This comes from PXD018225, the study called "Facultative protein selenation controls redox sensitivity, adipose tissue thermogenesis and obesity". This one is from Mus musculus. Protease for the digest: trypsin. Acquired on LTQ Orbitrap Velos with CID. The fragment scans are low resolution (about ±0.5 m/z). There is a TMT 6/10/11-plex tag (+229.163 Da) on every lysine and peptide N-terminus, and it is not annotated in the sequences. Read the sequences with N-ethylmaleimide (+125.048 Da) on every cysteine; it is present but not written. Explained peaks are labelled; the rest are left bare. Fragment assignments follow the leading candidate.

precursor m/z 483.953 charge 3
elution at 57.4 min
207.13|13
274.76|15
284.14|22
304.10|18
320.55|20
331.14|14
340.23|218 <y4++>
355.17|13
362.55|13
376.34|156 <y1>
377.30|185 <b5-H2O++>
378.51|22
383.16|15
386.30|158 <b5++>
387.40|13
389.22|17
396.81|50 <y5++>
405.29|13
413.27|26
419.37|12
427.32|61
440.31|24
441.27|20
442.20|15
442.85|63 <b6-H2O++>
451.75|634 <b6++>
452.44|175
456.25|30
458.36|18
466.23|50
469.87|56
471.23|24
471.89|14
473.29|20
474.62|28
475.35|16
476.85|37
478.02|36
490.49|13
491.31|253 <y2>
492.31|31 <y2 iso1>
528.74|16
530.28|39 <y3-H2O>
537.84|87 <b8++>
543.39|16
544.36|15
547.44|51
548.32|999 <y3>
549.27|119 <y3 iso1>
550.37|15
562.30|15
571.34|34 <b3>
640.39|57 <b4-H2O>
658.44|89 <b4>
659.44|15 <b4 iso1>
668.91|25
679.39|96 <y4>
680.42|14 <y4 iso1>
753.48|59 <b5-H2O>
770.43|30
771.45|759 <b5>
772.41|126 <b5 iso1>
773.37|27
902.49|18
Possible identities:
- VELSLMGDK (99%)
Chemical formula: C58[13C]8H114N12[15N]2O19S | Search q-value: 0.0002 | Protein match: A-kinase anchor protein 1, mitochondrial (Akap1, O08715) | Protein's organism: Mus musculus | Observed mass: 1448.837 Da | Residues the ladder does not order: V1-L3